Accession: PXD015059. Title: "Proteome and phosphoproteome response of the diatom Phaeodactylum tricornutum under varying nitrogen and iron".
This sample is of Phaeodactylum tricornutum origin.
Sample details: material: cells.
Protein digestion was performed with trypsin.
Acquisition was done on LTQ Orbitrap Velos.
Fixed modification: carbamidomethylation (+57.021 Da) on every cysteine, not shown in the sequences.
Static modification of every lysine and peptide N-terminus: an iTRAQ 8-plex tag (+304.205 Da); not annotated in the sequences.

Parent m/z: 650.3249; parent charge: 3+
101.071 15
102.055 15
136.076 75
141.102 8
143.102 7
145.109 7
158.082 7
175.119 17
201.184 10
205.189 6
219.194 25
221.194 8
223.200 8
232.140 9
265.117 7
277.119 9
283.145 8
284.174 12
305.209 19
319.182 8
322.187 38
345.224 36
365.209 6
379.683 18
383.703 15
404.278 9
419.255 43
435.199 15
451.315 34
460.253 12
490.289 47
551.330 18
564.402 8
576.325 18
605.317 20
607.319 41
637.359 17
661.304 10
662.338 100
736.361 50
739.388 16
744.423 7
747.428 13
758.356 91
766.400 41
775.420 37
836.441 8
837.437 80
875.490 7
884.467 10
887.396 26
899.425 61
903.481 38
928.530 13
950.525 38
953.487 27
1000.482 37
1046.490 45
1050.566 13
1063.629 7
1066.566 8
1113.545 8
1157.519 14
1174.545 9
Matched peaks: 175.119: y1 +R, 232.140: y2 +G, 345.224: y3 +L, 460.253: y4 +D, 607.319: y5 +F, 736.361: y6 +E, 899.425: y7 +Y, 1046.490: y8 +F, 1174.545: y9 +Q, 419.255: b1 +N, 490.289: b2 +A, 605.317: b3 +D, 662.338: b4 +G, 775.420: b5 +L, 903.481: b6 +Q, 1157.519: y9-NH3, 747.428: a5, 875.490: a6, 277.119: internal-EF, 101.071: Imm-Q, 102.055: Imm-E, 136.076: Imm-Y
Best candidate: NADGLQFYEFDLGR (secure, 99%)
Elemental formula: C81[13C]7H129N22[15N]O27 | Calculated monoisotopic mass: 1947.9633 Da | Share of listed intensity explained: 48% | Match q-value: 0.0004 | From protein: PsbP C-terminal domain-containing protein (PTTT1_LOCUS26453, A0A8J9S6I7) | Residues: 219-232 | Order not fixed by the main ion series: none